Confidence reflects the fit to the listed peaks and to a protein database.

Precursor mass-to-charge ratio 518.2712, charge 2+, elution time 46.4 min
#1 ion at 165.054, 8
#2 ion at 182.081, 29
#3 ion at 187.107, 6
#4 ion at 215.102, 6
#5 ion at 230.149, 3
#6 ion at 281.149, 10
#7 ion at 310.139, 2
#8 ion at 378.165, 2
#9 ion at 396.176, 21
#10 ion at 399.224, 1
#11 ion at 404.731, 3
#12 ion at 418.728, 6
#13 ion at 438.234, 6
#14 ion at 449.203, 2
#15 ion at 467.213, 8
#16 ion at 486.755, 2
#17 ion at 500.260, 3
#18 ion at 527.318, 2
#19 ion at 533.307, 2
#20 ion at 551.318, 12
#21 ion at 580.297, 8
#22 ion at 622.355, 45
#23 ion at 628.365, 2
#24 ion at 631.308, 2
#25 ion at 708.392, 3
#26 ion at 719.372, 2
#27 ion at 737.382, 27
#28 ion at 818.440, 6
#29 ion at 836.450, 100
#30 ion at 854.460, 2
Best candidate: EPTKLADVY (confidence 99%)
Modifications: none | Elemental formula: C47H74N10O16 | Monoisotopic mass: 1034.5284 Da | Share of listed intensity explained: 90% | Bonds covered: 6 of 8 | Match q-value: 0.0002 | Observed mass: 1034.528 Da | Residues whose order the peaks leave open: E1-T3
Fragment matches: 182.081 -> y1, 187.107 -> int. DV-28, 215.102 -> int. DV, 230.149 -> int. TK, 281.149 -> y2, 310.139 -> b3-18, 378.165 -> y3-18, 396.176 -> y3, 399.224 -> int. LADV, 418.728 -> b8-18^2+, 438.234 -> b4-18, 449.203 -> y4-18, 467.213 -> y4, 551.318 -> b5-18, 580.297 -> y5, 622.355 -> b6-18, 708.392 -> y6, 737.382 -> b7-18, 836.450 -> b8-18, 854.460 -> b8

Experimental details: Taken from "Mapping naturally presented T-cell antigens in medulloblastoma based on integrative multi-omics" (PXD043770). The sample analysed here came from Homo sapiens. No protease digestion was performed before the peptides were measured. Acquired on Orbitrap Fusion Lumos with CID.